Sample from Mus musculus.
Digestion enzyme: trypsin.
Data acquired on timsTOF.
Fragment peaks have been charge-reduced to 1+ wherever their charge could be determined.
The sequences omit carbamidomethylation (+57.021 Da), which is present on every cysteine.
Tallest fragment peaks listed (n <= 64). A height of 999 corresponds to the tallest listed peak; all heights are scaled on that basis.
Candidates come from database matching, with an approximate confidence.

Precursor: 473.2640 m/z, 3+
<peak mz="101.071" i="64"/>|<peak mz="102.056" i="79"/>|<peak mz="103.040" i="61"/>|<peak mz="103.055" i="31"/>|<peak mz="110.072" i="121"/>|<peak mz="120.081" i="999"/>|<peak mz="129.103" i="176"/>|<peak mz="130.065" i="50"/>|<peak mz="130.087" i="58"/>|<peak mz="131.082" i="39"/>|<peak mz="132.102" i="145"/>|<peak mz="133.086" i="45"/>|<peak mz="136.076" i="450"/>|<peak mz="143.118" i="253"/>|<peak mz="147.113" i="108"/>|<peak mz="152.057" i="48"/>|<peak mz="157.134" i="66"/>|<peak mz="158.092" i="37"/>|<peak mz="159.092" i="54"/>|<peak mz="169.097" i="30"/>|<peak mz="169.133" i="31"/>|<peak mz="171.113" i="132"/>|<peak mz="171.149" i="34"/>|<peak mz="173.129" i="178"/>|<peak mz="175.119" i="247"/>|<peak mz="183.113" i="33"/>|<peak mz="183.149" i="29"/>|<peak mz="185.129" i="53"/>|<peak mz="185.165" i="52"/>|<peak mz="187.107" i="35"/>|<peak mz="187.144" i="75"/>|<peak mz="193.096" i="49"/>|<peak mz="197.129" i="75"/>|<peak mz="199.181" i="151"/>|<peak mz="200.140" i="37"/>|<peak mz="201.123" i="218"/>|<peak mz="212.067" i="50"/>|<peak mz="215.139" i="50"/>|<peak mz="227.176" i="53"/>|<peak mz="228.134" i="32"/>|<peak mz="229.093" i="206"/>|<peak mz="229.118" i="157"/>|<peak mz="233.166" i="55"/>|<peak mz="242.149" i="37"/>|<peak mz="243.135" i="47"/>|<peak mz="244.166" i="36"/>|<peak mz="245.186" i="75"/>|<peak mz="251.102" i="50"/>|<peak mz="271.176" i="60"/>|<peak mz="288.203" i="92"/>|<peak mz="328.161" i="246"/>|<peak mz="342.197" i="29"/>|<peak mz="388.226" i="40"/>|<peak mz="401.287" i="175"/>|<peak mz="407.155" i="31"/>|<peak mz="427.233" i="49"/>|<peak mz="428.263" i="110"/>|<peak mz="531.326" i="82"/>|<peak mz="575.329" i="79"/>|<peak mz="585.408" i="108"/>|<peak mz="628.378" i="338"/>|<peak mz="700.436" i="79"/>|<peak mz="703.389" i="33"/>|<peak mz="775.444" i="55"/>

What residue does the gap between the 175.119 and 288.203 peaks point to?
Measured gap 113.084 versus residue mass 113.084: a match to leucine or isoleucine (L/I).

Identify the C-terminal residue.
Arginine, symbol R.

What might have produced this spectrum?
- NNVVAGYDIALLR [99%]

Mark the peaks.
136.08 imm(Y), 158.09 y1-NH3, 175.12 y1, 212.07 b2-NH3, 228.13 int. VAG, 229.09 b2, 271.18 y2-NH3, 288.20 y2, 328.16 b3, 401.29 y3, 407.16 int. AGYD, 427.23 b4, 585.41 y5, 700.44 y6

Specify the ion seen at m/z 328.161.
m/z: 328.161 | Ion: b3 | Description: the first 3 residues (NNV), charge 1+

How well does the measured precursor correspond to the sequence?
That is an error of -1.6 ppm, since the calculated m/z is 473.2648.

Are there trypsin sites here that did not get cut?
Zero.

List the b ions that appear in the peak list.
b2, b3 and b4.